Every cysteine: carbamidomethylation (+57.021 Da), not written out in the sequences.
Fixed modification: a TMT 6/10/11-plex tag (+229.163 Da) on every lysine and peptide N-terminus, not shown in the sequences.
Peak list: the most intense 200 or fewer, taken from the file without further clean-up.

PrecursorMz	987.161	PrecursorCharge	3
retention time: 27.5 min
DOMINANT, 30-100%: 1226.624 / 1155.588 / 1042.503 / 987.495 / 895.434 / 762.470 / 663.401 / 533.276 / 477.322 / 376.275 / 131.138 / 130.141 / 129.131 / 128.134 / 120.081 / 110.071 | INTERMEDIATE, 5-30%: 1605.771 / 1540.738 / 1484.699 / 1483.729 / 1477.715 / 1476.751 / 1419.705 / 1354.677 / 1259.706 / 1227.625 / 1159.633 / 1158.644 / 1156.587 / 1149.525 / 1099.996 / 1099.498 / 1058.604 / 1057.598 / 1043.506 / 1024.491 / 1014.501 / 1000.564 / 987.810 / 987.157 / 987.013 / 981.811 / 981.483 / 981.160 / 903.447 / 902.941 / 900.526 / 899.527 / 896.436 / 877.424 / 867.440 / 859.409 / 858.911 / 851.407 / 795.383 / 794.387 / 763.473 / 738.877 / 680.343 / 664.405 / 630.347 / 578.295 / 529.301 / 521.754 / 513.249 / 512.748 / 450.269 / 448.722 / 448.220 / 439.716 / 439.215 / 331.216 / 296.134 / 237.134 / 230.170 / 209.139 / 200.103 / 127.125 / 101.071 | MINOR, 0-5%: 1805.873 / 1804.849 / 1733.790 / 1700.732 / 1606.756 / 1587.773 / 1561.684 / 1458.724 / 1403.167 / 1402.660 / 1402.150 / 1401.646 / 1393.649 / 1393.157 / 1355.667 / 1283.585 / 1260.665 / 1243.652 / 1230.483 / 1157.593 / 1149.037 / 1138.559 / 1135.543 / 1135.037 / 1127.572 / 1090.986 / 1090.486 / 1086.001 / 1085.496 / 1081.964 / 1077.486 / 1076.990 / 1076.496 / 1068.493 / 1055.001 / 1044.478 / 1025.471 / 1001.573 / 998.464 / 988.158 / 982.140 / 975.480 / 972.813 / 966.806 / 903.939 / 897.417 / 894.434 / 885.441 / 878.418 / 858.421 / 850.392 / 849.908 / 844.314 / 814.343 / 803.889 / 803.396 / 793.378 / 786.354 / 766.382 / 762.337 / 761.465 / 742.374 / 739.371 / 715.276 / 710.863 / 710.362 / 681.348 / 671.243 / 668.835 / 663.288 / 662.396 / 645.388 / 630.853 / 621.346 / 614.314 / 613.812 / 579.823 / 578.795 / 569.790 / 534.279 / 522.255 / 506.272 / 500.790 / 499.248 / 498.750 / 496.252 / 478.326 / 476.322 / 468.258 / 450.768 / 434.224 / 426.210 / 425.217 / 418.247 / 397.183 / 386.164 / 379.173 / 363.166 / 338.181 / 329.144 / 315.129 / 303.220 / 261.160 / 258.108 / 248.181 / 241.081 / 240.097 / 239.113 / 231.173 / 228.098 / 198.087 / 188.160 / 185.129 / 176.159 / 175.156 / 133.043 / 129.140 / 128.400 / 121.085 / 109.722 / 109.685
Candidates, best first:
1. TSDFNTFLAQEGCTTGTHVWTK (confidence 0.99)
Modifications: only the fixed ones
Intensity explained: 77%
Protein: Cysteine and histidine-rich domain-containing protein 1 (CHORDC1, Q5ZML4)
Protein's organism: Gallus gallus
Measured neutral mass: 2958.461 Da
Peak annotations: 663.401 [y3+] | 987.495 [precursor+++ isotope] | 120.081 [imm(F)] | 895.434 [b6+] | 762.470 [y4+] | 477.322 [y2+] | 128.134 [reporter ion] | 1042.503 [b7+] | 131.138 [reporter ion] | 1155.588 [b8+] | 129.131 [reporter ion] | 130.141 [reporter ion] | 533.276 [b3+] | 376.275 [y1+] | 1226.624 [b9+] | 110.071 [imm(H)] | 794.387 [b5+] | 127.125 [reporter ion] | 230.170 [intact tag] | 664.405 [y3+ isotope] | 899.527 [y5+] | 987.157 [precursor+++] | 1057.598 [y7+] | 680.343 [b4+] | 877.424 [b6-H2O+] | 1043.506 [b7+ isotope] | 1156.587 [b8+ isotope] | 450.269 [y5++] | 1158.644 [y8+] | 738.877 [y11++] | 1476.751 [y11+] | 1227.625 [b9+ isotope] | 763.473 [y4+ isotope] | 209.139 [int(HV-CO)] | 1014.501 [a7+] | 1024.491 [b7-H2O+] | 896.436 [b6+ isotope] | 1354.677 [b10+] | 981.160 [precursor-H2O+++] | 237.134 [int(HV)] | 1099.996 [b18++ isotope] | 1483.729 [b11+] | 1259.706 [y9+] | 200.103 [int(AQ)] | 1058.604 [y7+ isotope] | 331.216 [b1+] | 867.440 [a6+] | 1000.564 [y6+] | 630.347 [y9++] | 1099.498 [b18++] | 902.941 [y14++] | 900.526 [y5+ isotope] | 859.409 [y13-NH3++ isotope] | 1419.705 [y10+] | 296.134 [int(GTH)] | 1605.771 [y12+] | 858.911 [y13-NH3++] | 903.447 [y14++ isotope] | 1540.738 [b12+] | 529.301 [y7++] | 101.071 [imm(Q)] | 1025.471 [b7-NH3+] | 418.247 [b2+] | 478.326 [y2+ isotope] | 534.279 [b3+ isotope] | 1090.486 [b18-H2O++] | 133.043 [imm(C(cam))] | 258.108 [int(QE)] | 450.768 [y5++ isotope] | 338.181 [int(THV)] | 315.129 [int(QEG)] | 1090.986 [b18-H2O++ isotope] | 239.113 [int(TH)] | 329.144 [int(AQE)] | 894.434 [y14-NH3++] | 621.346 [y9-H2O++] | 386.164 [int(AQEG)] | 1149.037 [b19++] | 1138.559 [b8-NH3+] | 579.823 [y8++] | 303.220 [a1+] | 803.396 [y12++] | 1587.773 [y12-H2O+] | 681.348 [b4+ isotope] | 1001.573 [y6+ isotope] | 1283.585 [b21-H2O++] | 121.085 [imm(F) isotope] | 261.160 [int(FL)] | 710.362 [y10++] | 185.129 [int(LA)] | 231.173 [intact tag isotope] | 500.790 [y6++] | 858.421 [y13-H2O++] | 645.388 [y3-H2O+] | 1157.593 [b8+ 2nd isotope] | 240.097 [int(QE-H2O)] | 129.140 [reporter ion] | 397.183 [int(TGTH)] | 363.166 [int(FNT)] | 710.863 [y10++ isotope] | 630.853 [y9++ isotope] | 1458.724 [y11-H2O+]

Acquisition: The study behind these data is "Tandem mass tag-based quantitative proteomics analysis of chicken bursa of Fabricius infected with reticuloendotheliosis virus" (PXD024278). The specimen is from Gallus gallus. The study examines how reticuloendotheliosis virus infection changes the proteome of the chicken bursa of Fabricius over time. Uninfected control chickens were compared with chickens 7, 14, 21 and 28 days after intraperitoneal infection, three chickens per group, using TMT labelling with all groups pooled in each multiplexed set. Experimental condition: strain: specific-pathogen-free chicken; material: bursa of Fabricius; fraction: 5. Digest: trypsin. Fragmentation by HCD; spectra measured on Q Exactive Plus.